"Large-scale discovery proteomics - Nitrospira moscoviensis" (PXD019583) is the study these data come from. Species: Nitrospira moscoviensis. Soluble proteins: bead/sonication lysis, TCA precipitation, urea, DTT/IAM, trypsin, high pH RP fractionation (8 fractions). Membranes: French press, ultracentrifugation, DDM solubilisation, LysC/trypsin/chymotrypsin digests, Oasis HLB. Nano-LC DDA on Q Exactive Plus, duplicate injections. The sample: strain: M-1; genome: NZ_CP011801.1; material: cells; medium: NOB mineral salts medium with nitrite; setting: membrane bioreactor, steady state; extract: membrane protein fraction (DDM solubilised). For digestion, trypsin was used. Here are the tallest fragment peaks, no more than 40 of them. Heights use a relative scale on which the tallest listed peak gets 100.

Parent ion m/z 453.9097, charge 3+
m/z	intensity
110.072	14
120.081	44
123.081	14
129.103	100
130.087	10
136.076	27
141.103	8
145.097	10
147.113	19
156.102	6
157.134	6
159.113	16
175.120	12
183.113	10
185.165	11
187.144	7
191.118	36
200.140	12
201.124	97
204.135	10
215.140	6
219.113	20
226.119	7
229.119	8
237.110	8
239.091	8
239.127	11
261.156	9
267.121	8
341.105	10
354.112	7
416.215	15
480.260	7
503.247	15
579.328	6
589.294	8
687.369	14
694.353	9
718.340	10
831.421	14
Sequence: DLTAKLEAEQNK
Probability: 99%
Mods: none
Mass error: +2.3 ppm
Backbone bonds with an ion: 7 of 11
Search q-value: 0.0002
Source protein: OmpA-like domain-containing protein (NITMOv2_2507, A0A0K2GD97)
Organism: Nitrospira moscoviensis
Order not fixed by the main ion series: D1-L2, T3-A4, A8-Q10
Assigned peaks:
129.103  y1-H2O
201.124  a2
147.113  y1
416.215  y7^2
831.421  y7
130.087  y1-NH3
718.340  y6
261.156  y2
589.294  y5
229.119  b2
480.260  y8^2